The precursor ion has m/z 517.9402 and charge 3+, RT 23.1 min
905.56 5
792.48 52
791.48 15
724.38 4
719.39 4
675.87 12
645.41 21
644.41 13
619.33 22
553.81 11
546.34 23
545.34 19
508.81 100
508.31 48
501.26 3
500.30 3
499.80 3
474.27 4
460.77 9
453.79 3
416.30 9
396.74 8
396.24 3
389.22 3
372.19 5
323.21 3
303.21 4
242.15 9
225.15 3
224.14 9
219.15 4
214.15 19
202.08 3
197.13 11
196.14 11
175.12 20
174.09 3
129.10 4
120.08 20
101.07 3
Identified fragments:
175.12,y1
460.77,y7 2+
553.81,y9 2+
619.33,y10 2+
675.87,y11 2+
719.39,y12 2+
202.08,b2
174.09,a2
Sequence: NSLMADIPREHIR (0.99)
Modifications: none | Formula: C65H110N22O20S | Calculated mass: 1550.7987 Da | Mass error: +0.0 ppm | Bond coverage: 6 of 12 | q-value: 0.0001 | From protein: Bifunctional chorismate mutase/prephenate dehydratase (Amuc_0009, B2UL67) | Protein's organism: Akkermansia muciniphila | Measured neutral mass: 1550.799 Da
Probable co-eluting peptide: QLFVELKR/2 at m/z 516.81, with b2 242.15, y2 303.21, b3 389.22, y3 416.30, y4 545.34, y5 644.41, y6 791.48

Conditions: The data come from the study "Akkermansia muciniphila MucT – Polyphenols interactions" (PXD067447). Source organism: Akkermansia muciniphila ATCC BAA-835. The sample was digested using trypsin. Run on Orbitrap Exploris 480, fragmented with HCD.